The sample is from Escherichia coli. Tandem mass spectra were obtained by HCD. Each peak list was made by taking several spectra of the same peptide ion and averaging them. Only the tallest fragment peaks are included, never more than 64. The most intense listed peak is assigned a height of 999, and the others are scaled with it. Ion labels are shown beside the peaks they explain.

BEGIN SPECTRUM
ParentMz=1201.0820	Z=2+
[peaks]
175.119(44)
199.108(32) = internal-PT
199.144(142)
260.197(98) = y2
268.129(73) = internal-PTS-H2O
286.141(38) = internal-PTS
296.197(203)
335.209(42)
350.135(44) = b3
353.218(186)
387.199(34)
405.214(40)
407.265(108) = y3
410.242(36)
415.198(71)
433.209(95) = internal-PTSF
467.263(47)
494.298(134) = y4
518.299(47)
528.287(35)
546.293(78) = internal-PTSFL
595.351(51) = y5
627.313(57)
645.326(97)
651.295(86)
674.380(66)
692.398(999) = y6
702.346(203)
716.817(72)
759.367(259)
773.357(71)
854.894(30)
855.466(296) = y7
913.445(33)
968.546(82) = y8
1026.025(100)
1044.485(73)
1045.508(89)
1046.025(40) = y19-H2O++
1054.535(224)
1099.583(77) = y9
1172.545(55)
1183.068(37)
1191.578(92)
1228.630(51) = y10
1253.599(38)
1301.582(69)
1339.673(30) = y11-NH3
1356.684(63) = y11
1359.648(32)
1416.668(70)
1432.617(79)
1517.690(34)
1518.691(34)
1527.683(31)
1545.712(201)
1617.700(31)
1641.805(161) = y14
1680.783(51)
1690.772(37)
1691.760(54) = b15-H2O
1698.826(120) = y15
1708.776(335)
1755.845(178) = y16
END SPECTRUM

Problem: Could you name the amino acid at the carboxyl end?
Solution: Lysine [K].

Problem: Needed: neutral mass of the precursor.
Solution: Take the m/z, subtract 1.00728, multiply what remains by 2, and you get 2400.149 Da.

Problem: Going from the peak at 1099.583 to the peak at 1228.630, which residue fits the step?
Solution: The difference is 129.047, which corresponds to glutamate (E), residue mass 129.043.

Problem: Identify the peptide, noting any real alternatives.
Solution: YEGPK[Propionamide]GGPGMQEMLYPTSFLK, 0.99

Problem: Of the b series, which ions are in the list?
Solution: b3.